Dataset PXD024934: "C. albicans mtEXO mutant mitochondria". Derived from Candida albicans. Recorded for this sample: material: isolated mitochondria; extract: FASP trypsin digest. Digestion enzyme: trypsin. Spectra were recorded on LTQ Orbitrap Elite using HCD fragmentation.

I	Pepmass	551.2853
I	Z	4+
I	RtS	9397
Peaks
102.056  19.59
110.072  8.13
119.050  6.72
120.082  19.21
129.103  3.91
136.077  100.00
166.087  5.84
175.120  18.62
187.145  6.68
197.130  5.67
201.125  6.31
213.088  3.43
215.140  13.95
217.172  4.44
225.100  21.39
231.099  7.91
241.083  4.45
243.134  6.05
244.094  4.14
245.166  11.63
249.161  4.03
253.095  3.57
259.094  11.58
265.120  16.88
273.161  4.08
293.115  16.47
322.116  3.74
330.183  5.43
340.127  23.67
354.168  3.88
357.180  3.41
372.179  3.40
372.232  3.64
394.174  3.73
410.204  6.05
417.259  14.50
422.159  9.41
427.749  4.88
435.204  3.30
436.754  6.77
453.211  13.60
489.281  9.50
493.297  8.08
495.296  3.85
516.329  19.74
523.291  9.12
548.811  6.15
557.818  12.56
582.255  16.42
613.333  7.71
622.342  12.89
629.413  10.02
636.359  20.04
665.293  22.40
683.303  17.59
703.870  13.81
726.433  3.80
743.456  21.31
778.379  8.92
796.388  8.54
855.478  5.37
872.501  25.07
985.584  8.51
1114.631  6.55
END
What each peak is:
y1	175.12
y3	417.26
y4	516.33
y5	629.41
y6	743.46
y6++	372.23
y7	872.50
y7++	436.75
y8	985.58
y8++	493.30
y9	1114.63
y9++	557.82
y10++	622.34
y11++	703.87
b2	225.10
b3	340.13
b4	453.21
b5	582.26
b6	683.30
b7	796.39
y6-NH3	726.43
y7-NH3	855.48
y7-H2O++	427.75
y9-H2O++	548.81
y10-H2O++	613.33
b3-H2O	322.12
b4-H2O	435.20
b6-H2O	665.29
b7-H2O	778.38
internal TL-CO	187.15
internal TL-H2O	197.13
internal ET-H2O	213.09
internal TL	215.14
internal ET	231.10
internal EE-H2O	241.08
internal LE	243.13
internal EN	244.09
internal HD	253.10
internal EE	259.09
internal YE-CO	265.12
internal YE	293.12
internal EEI-H2O	354.17
internal IEN	357.18
internal EEI	372.18
internal YEE	422.16
Imm-E	102.06
Imm-H	110.07
Imm-Y	136.08
Plausible peptides:
* SHDLETLYEEIENLVNKR - 0.99
PTMs: none
Elemental formula: C95H152N26O34
Precursor error: +7.1 ppm
Bonds covered: 15 of 17
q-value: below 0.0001
Protein: Large ribosomal subunit protein mL50 (CAALFM_C112280CA, Q5A3N5)
Stretches of unproven order: S1-H2, N16-K17